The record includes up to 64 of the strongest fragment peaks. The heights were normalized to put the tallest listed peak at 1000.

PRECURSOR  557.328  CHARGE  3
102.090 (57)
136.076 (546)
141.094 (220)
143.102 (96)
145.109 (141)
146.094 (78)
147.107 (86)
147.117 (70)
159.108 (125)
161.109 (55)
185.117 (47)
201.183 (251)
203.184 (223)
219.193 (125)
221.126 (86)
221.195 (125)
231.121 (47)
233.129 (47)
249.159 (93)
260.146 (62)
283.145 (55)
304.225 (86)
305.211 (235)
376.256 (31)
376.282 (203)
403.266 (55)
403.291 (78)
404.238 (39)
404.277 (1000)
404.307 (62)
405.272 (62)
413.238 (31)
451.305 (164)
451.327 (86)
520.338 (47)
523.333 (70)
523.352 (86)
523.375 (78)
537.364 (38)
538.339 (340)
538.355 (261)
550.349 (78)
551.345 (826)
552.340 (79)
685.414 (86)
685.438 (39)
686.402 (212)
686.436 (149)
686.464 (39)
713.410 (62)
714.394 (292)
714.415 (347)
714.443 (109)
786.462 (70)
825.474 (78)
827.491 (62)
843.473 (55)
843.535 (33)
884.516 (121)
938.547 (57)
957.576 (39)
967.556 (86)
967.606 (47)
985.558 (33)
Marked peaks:
- 538.36: y2 +SK[iTRAQ8plex]
- 685.41: y3 +F
- 786.46: y4 +T
- 843.47: y5 +G
- 404.28: b1 +[iTRAQ8plex]-V
- 551.35: b2 +F
- 714.42: b3 +Y
- 827.49: b4 +L
- 884.52: b5 +G
- 985.56: b6 +T
- 520.34: y2-H2O
- 825.47: y5-H2O
- 413.24: y5-H2O++
- 938.55: y6-H2O
- 967.56: b6-H2O
- 376.28: a1
- 523.35: a2
- 686.40: a3
- 957.58: a6
- 136.08: imm(Y)
- 305.21: tag ion
- 552.34: b2 isotope
Putative peptide: [iTRAQ8plex]-VFYLGTFSK[iTRAQ8plex]
Match confidence: 99%
Alternative assignments: nothing close
Modified residues: an iTRAQ 8-plex tag on the N-terminus and an iTRAQ 8-plex tag on K9
Molecular formula: C67[13C]14H124N16[15N]2O19
Calculated mass: 1668.9701 Da
Backbone bonds with an ion: 7 of 8
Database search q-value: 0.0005
Source protein: Aminotransferase (TEU_00615, A0A097QR52)
Order not fixed by the main ion series: S8-K9

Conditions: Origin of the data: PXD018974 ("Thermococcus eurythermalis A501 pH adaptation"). The sample originates from Thermococcus eurythermalis. Experimental condition: strain: A501; material: cells; medium: Thermococcales rich medium; time: mid-exponential phase; mixed conditions: pH 4, pH 7 (control), pH 9; genome: CP008887-CP008888. The protease here was trypsin. Analysis was carried out on TripleTOF 5600.